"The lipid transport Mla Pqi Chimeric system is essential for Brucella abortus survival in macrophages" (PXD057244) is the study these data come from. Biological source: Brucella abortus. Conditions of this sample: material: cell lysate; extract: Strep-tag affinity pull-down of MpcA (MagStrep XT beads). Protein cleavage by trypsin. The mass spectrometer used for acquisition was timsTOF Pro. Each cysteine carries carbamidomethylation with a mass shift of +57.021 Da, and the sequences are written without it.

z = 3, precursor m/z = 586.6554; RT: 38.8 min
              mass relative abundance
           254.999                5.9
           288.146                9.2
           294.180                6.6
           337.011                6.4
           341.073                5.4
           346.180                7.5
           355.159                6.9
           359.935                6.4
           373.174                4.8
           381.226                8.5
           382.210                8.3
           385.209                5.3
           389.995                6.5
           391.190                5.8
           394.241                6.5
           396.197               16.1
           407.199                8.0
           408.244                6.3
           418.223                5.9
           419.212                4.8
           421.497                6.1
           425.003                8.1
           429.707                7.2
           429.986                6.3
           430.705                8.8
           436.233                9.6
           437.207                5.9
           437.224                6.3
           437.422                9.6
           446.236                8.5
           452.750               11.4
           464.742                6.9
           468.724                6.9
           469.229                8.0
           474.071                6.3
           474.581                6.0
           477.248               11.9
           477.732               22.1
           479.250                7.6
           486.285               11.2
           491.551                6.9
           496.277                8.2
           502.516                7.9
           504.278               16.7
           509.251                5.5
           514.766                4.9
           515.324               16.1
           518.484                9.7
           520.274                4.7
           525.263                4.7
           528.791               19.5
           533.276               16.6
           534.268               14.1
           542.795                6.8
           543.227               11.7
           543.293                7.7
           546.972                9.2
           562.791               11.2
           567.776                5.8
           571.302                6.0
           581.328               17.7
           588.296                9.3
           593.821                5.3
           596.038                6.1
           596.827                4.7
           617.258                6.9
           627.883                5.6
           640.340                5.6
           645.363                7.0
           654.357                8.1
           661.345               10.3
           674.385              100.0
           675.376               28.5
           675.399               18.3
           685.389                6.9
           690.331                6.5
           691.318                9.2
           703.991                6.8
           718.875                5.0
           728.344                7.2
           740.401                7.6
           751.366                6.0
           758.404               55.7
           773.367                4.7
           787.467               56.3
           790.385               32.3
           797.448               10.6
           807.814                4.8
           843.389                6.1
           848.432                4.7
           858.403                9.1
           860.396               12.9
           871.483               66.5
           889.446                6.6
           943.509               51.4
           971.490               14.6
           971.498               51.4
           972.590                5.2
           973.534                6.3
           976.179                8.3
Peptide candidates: {"RKGDTGENLIGLLESR": 0.90}
Modifications: none; Chemical formula: C73H128N24O26; Calculated monoisotopic mass: 1756.9432 Da; Precursor mass error: +0.7 ppm; Matched intensity: 26%; Cleavages seen: 6 of 15; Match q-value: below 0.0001; Order not shown by the fragments: R1-N8, E14-R16
Fragment annotation: y3 = 391.190; y7++ = 394.241; b8++ = 429.707; b9-H2O++ = 477.248; b9-NH3++ = 477.732; y4 = 504.278; b10++ = 542.795; b10++ isotope = 543.293; b11-NH3++ = 562.791; b11++ = 571.302; y6 = 674.385; b13-H2O++ = 675.376; b14-NH3++ = 740.401; y7 = 787.467; b8 = 858.403; b9 = 971.490